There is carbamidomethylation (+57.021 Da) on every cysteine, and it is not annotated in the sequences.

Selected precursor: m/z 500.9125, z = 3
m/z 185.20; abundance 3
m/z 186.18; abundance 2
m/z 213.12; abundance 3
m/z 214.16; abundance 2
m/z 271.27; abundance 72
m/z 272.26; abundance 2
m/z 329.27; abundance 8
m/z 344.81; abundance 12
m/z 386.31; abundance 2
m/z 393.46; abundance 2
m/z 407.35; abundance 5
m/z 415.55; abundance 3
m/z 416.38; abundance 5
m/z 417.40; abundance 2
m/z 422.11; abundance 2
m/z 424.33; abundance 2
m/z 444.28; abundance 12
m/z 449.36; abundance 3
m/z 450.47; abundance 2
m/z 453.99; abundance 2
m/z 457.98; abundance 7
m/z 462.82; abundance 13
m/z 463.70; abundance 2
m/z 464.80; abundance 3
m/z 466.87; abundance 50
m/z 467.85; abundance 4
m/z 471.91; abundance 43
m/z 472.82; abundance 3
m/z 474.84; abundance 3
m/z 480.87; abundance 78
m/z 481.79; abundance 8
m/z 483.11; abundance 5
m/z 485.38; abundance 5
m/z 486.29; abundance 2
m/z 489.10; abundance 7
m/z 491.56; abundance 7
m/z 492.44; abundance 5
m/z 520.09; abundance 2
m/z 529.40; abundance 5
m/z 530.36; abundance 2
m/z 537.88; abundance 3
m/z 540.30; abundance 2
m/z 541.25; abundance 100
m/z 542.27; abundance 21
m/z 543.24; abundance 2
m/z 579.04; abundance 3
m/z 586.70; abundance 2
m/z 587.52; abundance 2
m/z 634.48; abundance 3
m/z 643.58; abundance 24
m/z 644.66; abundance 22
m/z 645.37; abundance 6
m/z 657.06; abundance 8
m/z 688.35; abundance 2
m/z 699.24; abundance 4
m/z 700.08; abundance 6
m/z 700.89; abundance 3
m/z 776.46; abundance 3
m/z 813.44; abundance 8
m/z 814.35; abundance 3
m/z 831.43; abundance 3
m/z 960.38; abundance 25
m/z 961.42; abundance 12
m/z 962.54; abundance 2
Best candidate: TSTHISWFPDGPR (firm)
Mods: none | Error: -0.0 ppm | Explained intensity: 48% | Measured neutral mass: 1499.716 Da
Peak assignments: 541.25 y5, 480.87 b8++, 471.91 b8-H2O++, 960.38 b8, 542.27 y5 isotope, 444.28 y4, 344.81 y6++, 329.27 y3, 813.44 b7, 407.35 b7++, 814.35 b7 isotope, 537.88 y9++, 540.30 b5, 688.35 y6

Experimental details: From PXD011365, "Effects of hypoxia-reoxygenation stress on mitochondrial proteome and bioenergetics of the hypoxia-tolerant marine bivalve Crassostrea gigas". Sample organism: Magallana gigas. Experimental condition: material: gill mitochondria; extract: phosphoprotein-enriched mitochondrial proteins. Digestion enzyme: trypsin. Fragment tolerance: 0.5 m/z.